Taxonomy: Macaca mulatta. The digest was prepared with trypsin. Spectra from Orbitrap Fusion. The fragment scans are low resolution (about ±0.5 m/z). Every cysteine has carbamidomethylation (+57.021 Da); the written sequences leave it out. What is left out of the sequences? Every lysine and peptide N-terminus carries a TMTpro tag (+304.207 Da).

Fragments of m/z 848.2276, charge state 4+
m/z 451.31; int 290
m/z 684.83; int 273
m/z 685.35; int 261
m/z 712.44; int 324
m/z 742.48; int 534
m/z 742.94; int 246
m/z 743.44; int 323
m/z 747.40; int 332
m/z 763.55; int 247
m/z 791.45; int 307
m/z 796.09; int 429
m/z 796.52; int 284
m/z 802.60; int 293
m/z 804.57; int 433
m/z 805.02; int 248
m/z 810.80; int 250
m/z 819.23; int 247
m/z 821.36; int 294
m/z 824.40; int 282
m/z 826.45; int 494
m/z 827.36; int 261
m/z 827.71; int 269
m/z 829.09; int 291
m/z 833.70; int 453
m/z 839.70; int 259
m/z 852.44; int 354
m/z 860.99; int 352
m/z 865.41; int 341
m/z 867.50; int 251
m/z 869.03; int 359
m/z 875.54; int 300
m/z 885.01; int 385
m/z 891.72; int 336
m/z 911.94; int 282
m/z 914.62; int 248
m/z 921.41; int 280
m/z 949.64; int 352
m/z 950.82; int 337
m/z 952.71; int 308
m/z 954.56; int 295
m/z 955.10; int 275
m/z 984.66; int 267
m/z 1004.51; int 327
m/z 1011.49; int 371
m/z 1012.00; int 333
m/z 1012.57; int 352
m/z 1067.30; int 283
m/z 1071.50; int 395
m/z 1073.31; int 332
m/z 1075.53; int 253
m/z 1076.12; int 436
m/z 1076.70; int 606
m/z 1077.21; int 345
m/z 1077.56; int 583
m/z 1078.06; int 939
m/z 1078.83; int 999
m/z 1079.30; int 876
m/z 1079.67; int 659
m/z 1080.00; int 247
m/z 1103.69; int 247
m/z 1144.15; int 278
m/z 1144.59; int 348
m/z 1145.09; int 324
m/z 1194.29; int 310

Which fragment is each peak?
* 451.31 = y1
* 684.83 = b10^2+
* 712.44 = y3
* 742.48 = b11^2+
* 802.60 = b5
* 875.54 = y4
* 984.66 = b7-H2O
* 1004.51 = y5
* 1011.49 = y11^2+
* 1075.53 = y12^2+
* 1103.69 = b8
* 1144.59 = y13^2+

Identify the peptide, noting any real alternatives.
VVSVLTVTHQDWLNGKEYTCK
How sure: firm, 99%
Other contenders: none close

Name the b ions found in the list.
b5, b8, b10 and b11.

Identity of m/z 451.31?
That's y1 at m/z 451.31, in other words the last residue (K), charge 1+.

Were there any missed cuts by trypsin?
1, after K16.

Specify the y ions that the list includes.
y1, y3, y4, y5, y11, y12 and y13.